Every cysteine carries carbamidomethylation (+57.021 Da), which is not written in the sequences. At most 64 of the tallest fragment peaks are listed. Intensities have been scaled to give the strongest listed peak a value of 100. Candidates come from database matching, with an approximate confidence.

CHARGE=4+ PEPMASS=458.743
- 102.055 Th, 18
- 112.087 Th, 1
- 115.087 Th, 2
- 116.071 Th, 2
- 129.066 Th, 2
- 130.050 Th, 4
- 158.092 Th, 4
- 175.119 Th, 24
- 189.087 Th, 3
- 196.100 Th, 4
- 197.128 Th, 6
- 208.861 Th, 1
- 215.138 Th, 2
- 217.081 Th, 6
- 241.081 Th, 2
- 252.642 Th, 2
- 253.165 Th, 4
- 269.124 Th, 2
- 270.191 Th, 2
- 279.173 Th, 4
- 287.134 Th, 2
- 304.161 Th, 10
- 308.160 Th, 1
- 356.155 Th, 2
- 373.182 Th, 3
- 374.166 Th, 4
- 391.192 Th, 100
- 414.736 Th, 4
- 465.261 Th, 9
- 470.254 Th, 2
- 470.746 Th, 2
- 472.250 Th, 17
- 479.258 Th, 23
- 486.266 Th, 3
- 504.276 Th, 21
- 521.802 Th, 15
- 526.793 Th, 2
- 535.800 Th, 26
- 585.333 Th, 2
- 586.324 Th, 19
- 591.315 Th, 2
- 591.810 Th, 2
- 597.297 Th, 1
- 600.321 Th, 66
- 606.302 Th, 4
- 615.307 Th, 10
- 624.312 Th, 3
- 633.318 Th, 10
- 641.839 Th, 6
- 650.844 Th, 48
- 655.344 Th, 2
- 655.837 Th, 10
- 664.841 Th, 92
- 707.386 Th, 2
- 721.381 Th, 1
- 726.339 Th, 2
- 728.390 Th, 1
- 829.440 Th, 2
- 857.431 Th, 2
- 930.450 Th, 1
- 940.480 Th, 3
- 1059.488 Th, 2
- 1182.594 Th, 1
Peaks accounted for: 102.055 imm. E, 112.087 imm. R-NH3, 158.092 y1-NH3, 175.119 y1, 189.087 internal SE-CO, 196.100 y3++, 217.081 internal SE, 252.642 y4++, 253.165 b2-NH3, 270.191 b2, 287.134 y2-NH3, 304.161 y2, 308.160 y5-H2O++, 373.182 y3-H2O, 374.166 y3-NH3, 391.192 y3, 414.736 b7++, 470.254 b8-H2O++, 470.746 b8-NH3++, 472.250 b4, 479.258 b8++, 486.266 y4-H2O, 504.276 y4, 526.793 b9-H2O++, 535.800 b9++, 585.333 b5, 591.315 b10-H2O++, 591.810 b10-NH3++, 600.321 b10++, 615.307 y5-H2O, 624.312 y10++, 633.318 y5, 655.344 b6-NH3, 655.837 b11-H2O++, 664.841 b11++, 721.381 b12++, 857.431 y7-H2O, 940.480 b8-NH3
Assignment: LRSDLSRELEEISER (99%)
Elemental formula: C75H130N24O29 | Share of listed intensity explained: 78% | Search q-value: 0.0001 | Precursor neutral mass: 1830.943 Da | Residues the ladder does not order: L1-R2, S3-D4, S6-R7

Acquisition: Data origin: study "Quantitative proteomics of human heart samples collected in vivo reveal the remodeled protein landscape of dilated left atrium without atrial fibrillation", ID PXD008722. Organism: Homo sapiens. Conditions of this sample: material: right atrium biopsy; clinical group: mitral valve regurgitation; fraction: 2. Proteins were subjected to digestion with trypsin. Fragmentation by HCD; spectra measured on Q Exactive.